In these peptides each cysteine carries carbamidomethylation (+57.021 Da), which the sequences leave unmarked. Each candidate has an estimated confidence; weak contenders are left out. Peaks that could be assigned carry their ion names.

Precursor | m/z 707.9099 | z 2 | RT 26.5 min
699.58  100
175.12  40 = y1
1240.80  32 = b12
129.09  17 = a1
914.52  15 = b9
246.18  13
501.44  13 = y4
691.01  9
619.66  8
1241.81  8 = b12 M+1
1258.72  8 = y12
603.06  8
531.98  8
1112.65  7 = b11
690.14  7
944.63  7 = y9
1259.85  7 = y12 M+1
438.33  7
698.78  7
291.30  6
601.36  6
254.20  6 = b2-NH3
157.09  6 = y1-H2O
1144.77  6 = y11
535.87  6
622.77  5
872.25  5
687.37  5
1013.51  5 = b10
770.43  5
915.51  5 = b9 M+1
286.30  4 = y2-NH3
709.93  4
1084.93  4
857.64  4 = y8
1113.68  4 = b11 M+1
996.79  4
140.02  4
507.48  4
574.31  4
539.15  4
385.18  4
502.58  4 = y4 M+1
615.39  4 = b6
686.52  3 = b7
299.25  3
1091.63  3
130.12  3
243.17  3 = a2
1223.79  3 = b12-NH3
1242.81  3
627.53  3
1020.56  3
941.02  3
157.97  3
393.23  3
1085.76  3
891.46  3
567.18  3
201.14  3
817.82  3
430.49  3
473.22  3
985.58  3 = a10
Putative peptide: RNSLSGAVEVVKR
Estimated probability: 0.99
Modifications: none
Matched intensity: 43%
Cleavages seen: 10 of 12
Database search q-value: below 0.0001
Protein's organism: Mycolicibacterium smegmatis
Order not shown by the fragments: S3-L4, V8-E9

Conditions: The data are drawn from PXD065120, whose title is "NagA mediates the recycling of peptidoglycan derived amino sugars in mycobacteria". Species sampled: Mycolicibacterium smegmatis. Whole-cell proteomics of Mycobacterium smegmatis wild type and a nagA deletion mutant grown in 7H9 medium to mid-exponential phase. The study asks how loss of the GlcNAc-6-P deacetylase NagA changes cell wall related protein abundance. Conditions of this sample: material: whole cells; medium: Middlebrook 7H9; time: mid-exponential phase (OD600 0.8); genotype: wild type. Digestion protease: trypsin. Acquired on Orbitrap Fusion. Fragment m/z values are accurate only to about 0.5.